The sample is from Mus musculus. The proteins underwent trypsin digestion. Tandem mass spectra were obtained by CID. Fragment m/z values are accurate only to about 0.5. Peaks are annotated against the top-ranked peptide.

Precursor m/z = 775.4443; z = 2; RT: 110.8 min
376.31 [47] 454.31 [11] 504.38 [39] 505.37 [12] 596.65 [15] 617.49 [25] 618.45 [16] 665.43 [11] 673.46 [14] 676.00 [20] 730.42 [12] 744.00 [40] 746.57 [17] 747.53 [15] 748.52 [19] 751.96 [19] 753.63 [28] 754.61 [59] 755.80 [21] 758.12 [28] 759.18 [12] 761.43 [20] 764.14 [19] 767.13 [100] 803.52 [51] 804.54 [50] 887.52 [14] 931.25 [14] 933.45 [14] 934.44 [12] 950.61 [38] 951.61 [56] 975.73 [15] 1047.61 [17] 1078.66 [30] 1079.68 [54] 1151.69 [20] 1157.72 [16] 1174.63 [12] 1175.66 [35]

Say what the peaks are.
376.31,y1
504.38,y2
617.49,y3
746.57,y4
803.52,y5
950.61,y6
1078.66,y7
596.65,y8 2+
933.45,b9
1174.63,b11
454.31,b5-H2O
730.42,b7-NH3
1157.72,b11-NH3
505.37,y2 iso1

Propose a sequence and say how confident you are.
#1 VTGTLQFGELQK(+229.16) - confident

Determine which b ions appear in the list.
b9 and b11.

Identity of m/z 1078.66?
m/z 1078.66 is due to y7, that is, the last 7 residues (QFGELQK), charge 1+.